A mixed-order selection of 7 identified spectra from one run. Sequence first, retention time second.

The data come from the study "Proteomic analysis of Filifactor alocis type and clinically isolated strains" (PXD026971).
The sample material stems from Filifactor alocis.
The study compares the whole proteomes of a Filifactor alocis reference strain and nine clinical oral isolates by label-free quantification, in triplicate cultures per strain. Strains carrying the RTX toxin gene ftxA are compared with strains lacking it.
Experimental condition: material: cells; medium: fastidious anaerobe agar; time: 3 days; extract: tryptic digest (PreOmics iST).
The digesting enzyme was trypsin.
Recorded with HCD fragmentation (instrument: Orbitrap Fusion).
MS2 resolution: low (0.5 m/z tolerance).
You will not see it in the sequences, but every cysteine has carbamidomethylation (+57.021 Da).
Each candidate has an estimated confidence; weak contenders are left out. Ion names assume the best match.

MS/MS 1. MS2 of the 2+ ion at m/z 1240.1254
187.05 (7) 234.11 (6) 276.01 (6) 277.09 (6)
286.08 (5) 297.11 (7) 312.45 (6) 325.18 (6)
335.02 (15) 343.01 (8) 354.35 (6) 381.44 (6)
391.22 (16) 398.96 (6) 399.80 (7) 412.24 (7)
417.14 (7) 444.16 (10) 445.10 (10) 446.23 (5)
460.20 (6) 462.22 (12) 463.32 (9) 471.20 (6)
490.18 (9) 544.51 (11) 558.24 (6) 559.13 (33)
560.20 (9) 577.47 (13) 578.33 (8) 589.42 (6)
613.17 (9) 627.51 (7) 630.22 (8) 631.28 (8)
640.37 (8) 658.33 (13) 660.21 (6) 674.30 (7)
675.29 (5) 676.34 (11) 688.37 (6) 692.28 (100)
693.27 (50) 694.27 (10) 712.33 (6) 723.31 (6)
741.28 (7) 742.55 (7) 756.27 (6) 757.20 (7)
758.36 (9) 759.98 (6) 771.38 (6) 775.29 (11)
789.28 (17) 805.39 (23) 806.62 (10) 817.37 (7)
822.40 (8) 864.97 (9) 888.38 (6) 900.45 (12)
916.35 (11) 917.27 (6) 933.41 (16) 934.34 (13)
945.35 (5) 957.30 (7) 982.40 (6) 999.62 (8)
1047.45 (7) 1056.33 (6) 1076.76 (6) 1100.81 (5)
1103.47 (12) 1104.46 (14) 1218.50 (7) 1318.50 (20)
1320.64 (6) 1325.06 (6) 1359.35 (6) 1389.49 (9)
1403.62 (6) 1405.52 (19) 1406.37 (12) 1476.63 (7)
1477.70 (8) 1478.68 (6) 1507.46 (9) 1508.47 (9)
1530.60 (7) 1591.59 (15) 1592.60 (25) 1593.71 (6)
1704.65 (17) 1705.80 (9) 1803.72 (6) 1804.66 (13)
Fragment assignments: [(234.11, "y2 +SK"), (335.02, "y3 +T"), (692.28, "y6 +PME"), (805.39, "y7 +L"), (933.41, "y8 +Q"), (1103.47, "y10 +GI"), (1318.50, "y12 +TN"), (1405.52, "y13 +S"), (1476.63, "y14 +A"), (1591.59, "y15 +D"), (1704.65, "y16 +L"), (1803.72, "y17 +V"), (277.09, "b2 +FE"), (391.22, "b4 +GG"), (490.18, "b5 +V"), (676.34, "b7 +SV"), (775.29, "b8 +V"), (888.38, "b9 +L"), (674.30, "y6-H2O"), (916.35, "y8-NH3"), (559.13, "b6-H2O"), (658.33, "b7-H2O"), (757.20, "b8-H2O"), (1056.33, "b11-H2O"), (462.22, "a5"), (560.20, "b6-H2O isotope"), (693.27, "y6 isotope"), (917.27, "y8-NH3 isotope"), (1406.37, "y13 isotope"), (1705.80, "y16 isotope")]
Rank 1: FEGGVSVVLDASTNGIQLPMETSK (0.99)
RT (min): 96.0

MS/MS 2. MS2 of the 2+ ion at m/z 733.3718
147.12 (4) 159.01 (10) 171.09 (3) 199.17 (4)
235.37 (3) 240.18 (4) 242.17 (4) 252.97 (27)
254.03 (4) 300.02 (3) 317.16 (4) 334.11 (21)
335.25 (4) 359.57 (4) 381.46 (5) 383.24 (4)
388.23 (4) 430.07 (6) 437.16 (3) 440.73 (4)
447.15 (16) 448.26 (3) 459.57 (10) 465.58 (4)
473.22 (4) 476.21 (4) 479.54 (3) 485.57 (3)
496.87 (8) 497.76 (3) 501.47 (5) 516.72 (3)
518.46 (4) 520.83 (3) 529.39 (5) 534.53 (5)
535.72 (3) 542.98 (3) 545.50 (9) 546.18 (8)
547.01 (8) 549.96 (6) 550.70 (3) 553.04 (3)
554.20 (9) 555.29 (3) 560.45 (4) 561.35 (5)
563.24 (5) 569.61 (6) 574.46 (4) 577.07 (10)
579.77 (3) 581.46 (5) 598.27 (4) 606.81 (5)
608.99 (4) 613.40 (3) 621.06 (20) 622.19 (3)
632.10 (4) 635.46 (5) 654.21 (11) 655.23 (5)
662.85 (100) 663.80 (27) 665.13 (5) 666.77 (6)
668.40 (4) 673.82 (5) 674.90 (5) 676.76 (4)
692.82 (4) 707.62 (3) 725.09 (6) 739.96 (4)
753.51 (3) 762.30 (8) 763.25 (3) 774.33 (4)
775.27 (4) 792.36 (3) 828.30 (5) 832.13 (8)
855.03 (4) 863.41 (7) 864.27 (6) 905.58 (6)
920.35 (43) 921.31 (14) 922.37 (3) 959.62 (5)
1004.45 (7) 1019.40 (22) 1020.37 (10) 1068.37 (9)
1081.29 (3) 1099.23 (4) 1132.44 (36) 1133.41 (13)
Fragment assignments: [(147.12, "y1 +K"), (476.21, "y4 +ETV"), (563.24, "y5 +S"), (792.36, "y7 +QT"), (863.41, "y8 +A"), (920.35, "y9 +G"), (1019.40, "y10 +V"), (1132.44, "y11 +L"), (334.11, "b2 +WM(ox)"), (447.15, "b3 +L"), (775.27, "y7-NH3"), (448.26, "b3 isotope"), (921.31, "y9 isotope"), (1020.37, "y10 isotope"), (1133.41, "y11 isotope")]
Rank 1: WM(ox)LVGAQTSETVK (0.98)
RT (min): 61.8

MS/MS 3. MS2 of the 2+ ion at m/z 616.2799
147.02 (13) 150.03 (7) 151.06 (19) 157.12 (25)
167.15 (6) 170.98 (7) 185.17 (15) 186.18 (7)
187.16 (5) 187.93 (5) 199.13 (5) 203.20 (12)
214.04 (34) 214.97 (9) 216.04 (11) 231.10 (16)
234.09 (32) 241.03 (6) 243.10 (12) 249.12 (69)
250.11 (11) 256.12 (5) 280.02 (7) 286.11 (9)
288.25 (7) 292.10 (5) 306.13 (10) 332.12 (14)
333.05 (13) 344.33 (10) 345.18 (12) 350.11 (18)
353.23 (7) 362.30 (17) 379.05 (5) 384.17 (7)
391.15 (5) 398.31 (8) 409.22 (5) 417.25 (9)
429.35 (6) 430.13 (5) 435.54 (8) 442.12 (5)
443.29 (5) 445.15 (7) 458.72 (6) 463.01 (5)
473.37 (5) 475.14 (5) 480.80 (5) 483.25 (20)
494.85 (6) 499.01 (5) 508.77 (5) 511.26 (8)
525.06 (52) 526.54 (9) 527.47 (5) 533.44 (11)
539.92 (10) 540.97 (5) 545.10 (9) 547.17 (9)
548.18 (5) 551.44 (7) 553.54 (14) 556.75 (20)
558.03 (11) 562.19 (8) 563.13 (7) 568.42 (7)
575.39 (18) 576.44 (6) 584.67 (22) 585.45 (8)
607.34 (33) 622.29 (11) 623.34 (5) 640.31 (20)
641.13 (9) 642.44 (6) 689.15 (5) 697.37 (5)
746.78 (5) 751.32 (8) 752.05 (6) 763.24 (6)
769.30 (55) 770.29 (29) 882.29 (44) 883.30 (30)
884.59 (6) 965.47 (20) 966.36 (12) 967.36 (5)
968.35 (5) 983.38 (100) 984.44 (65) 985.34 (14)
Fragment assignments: [(147.02, "y1 +K"), (234.09, "y2 +S"), (362.30, "y3 +Q"), (525.06, "y4 +Y"), (640.31, "y5 +D"), (769.30, "y6 +E"), (882.29, "y7 +L"), (983.38, "y8 +T"), (249.12, "b2 +TM(ox)"), (350.11, "b3 +T"), (216.04, "y2-H2O"), (345.18, "y3-NH3"), (622.29, "y5-H2O"), (751.32, "y6-H2O"), (965.47, "y8-H2O"), (231.10, "b2-H2O"), (332.12, "b3-H2O"), (445.15, "b4-H2O"), (689.15, "b6-H2O"), (607.34, "precursor-H2O++"), (641.13, "y5 isotope"), (770.29, "y6 isotope"), (883.30, "y7 isotope"), (966.36, "y8-H2O isotope"), (984.44, "y8 isotope")]
Rank 1: TM(ox)TLEDYQSK (0.99)
RT (min): 35.3

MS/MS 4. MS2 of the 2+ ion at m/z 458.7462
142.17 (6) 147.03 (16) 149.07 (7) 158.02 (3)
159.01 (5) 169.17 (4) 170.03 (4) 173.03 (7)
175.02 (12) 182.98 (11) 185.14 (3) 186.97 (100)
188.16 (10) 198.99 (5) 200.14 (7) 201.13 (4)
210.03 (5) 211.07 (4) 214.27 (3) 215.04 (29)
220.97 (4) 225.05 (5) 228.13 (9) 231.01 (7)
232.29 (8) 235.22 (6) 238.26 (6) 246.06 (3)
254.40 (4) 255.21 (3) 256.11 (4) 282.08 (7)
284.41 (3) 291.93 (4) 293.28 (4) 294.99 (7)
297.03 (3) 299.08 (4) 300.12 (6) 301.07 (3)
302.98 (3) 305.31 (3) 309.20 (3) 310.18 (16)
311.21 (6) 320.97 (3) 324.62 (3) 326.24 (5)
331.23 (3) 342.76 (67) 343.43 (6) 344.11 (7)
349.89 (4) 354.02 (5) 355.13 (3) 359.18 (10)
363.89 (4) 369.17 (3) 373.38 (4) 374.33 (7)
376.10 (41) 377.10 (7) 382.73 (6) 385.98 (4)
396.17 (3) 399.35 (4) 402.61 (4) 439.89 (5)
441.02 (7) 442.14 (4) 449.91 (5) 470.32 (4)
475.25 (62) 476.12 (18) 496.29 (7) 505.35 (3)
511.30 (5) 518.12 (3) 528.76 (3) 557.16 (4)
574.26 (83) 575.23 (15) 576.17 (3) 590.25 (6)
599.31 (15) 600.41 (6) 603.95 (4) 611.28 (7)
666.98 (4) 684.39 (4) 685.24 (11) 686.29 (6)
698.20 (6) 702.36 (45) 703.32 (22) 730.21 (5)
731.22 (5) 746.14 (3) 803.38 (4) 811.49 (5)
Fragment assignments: [(175.02, "y1 +R"), (376.10, "y3 +SN"), (475.25, "y4 +V"), (574.26, "y5 +V"), (702.36, "y6 +Q"), (215.04, "b2 +DV"), (158.02, "y1-NH3"), (359.18, "y3-NH3"), (685.24, "y6-NH3"), (342.76, "y6-H2O++"), (611.28, "b6-NH3"), (186.97, "a2"), (377.10, "y3 isotope"), (476.12, "y4 isotope"), (575.23, "y5 isotope"), (686.29, "y6-NH3 isotope"), (703.32, "y6 isotope")]
Rank 1: DVQVVSNR (0.99)
RT (min): 31.8

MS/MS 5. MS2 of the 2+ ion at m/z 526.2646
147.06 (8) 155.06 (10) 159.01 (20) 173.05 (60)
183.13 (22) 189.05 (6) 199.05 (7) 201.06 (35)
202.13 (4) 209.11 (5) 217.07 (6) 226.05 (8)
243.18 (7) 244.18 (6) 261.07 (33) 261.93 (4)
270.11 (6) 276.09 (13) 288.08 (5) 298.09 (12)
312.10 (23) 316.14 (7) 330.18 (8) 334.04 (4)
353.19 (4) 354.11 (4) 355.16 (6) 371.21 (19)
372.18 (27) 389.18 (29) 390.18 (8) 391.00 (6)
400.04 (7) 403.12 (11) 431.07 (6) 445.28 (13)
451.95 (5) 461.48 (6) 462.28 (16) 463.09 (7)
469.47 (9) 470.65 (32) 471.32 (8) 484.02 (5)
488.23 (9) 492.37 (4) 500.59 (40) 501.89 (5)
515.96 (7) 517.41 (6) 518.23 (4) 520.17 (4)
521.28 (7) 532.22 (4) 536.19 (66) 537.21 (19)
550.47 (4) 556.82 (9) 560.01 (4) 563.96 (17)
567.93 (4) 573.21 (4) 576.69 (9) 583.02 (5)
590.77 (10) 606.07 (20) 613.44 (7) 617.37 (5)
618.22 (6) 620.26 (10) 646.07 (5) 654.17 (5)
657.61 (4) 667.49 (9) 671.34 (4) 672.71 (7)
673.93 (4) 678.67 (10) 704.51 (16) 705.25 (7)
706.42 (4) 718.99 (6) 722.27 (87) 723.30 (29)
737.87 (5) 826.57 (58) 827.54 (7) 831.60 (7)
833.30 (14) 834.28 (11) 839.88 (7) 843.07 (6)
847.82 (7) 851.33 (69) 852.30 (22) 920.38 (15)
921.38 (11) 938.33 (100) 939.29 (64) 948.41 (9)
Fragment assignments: [(147.06, "y1 +K"), (261.07, "y2 +N"), (389.18, "y3 +Q"), (536.19, "y4 +F"), (722.27, "y5 +W"), (851.33, "y6 +E"), (938.33, "y7 +S"), (201.06, "b2 +LS"), (330.18, "b3 +E"), (371.21, "y3-H2O"), (705.25, "y5-NH3"), (833.30, "y6-H2O"), (920.38, "y7-H2O"), (183.13, "b2-H2O"), (312.10, "b3-H2O"), (173.05, "a2"), (159.01, "immonium W"), (390.18, "y3 isotope"), (537.21, "y4 isotope"), (706.42, "y5-NH3 isotope"), (723.30, "y5 isotope"), (852.30, "y6 isotope"), (939.29, "y7 isotope")]
Rank 1: LSEWFQNK (0.99)
RT (min): 54.1

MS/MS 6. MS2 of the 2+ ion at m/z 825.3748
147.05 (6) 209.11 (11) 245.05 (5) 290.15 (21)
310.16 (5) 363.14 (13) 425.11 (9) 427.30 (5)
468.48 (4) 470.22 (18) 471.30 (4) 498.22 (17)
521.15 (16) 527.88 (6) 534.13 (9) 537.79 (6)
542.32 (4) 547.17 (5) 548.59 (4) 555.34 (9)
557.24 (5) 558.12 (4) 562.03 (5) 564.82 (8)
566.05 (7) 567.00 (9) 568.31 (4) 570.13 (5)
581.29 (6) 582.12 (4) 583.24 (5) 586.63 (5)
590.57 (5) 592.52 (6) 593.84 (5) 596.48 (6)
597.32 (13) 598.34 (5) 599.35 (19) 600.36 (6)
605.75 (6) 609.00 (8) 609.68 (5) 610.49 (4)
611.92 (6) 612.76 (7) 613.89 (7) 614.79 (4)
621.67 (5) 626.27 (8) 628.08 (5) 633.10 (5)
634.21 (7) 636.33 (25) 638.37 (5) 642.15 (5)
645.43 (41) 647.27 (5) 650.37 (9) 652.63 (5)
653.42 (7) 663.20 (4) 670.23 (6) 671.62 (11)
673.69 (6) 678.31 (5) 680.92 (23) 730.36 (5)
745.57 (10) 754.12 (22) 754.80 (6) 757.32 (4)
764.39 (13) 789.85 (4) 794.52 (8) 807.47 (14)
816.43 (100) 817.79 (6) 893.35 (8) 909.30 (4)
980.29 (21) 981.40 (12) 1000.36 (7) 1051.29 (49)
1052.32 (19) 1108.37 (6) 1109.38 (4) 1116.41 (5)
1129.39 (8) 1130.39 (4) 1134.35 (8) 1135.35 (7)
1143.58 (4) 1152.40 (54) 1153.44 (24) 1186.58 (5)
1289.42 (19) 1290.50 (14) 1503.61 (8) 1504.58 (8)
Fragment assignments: [(147.05, "y1 +K"), (363.14, "y3 +TD"), (521.15, "y5 +GT"), (650.37, "y6 +E"), (764.39, "y7 +N"), (893.35, "y8 +E"), (980.29, "y9 +S"), (1051.29, "y10 +A"), (1152.40, "y11 +T"), (1289.42, "y12 +H"), (645.43, "y12++"), (680.92, "y13++ +A"), (754.12, "y14++ +F"), (789.85, "y15++ +A"), (290.15, "b3 +AAF"), (498.22, "b5 +AH"), (599.35, "b6 +T"), (670.23, "b7 +A"), (757.32, "b8 +S"), (1000.36, "b10 +EN"), (1129.39, "b11 +E"), (1186.58, "b12 +G"), (1503.61, "b15 +TTD"), (245.05, "y2-NH3"), (1134.35, "y11-H2O"), (636.33, "y12-H2O++"), (581.29, "b6-H2O"), (470.22, "a5"), (816.43, "precursor-H2O++"), (600.36, "b6 isotope"), (981.40, "y9 isotope"), (1052.32, "y10 isotope"), (1130.39, "b11 isotope"), (1153.44, "y11 isotope"), (1290.50, "y12 isotope"), (1504.58, "b15 isotope")]
Rank 1: AAFAHTASENEGTTDK (0.99)
RT (min): 23.3

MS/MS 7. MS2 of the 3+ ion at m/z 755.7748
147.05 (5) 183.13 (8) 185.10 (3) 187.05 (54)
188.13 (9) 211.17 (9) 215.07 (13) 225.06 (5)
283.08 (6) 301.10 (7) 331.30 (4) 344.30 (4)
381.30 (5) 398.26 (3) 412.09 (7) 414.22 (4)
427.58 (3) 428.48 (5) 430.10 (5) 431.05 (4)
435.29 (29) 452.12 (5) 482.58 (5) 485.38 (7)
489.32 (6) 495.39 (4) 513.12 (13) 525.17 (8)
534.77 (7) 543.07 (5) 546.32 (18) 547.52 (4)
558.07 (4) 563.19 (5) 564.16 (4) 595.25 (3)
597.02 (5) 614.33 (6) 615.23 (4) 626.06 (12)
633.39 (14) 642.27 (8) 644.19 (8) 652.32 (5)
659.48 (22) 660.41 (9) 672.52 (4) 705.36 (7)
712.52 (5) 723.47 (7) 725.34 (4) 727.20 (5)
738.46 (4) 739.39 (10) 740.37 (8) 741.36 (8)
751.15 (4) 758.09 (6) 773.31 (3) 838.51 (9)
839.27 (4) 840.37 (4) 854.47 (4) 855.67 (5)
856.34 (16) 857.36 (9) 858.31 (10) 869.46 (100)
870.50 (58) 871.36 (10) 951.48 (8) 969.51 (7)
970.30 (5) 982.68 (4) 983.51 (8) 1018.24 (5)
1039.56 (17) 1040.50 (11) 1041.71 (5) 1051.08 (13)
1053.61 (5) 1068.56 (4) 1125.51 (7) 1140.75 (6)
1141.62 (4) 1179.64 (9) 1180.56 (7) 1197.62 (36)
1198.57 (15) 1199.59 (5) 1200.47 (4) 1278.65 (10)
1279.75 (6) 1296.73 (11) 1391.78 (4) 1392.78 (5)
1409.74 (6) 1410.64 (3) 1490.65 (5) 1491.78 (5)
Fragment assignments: [(147.05, "y1 +K"), (331.30, "y3 +LA"), (489.32, "y5 +AS"), (546.32, "y6 +G"), (659.48, "y7 +I"), (869.46, "y9 +PL"), (435.29, "y9++"), (982.68, "y10 +L"), (1039.56, "y11 +G"), (1140.75, "y12 +T"), (1197.62, "y13 +G"), (1296.73, "y14 +V"), (1409.74, "y15 +I"), (705.36, "y15++"), (215.07, "b2 +TI"), (644.19, "b6"), (856.34, "b8 +IV"), (969.51, "b9 +I"), (1068.56, "b10 +V"), (1125.51, "b11 +G"), (1179.64, "y13-H2O"), (1391.78, "y15-H2O"), (1392.78, "y15-NH3"), (739.39, "b7-H2O"), (951.48, "b9-H2O"), (633.39, "b13-H2O++"), (1051.08, "b22-H2O++"), (187.05, "a2"), (642.27, "b13++ or y7-NH3"), (547.52, "y6 isotope"), (660.41, "y7 isotope"), (857.36, "b8 isotope"), (870.50, "y9 isotope"), (1040.50, "y11 isotope"), (1141.62, "y12 isotope"), (1180.56, "y13-H2O isotope"), (1198.57, "y13 isotope"), (1410.64, "y15 isotope")]
Rank 1: TIEDGQIVIVGTGLPLIGASLAK (0.99)
RT (min): 105.0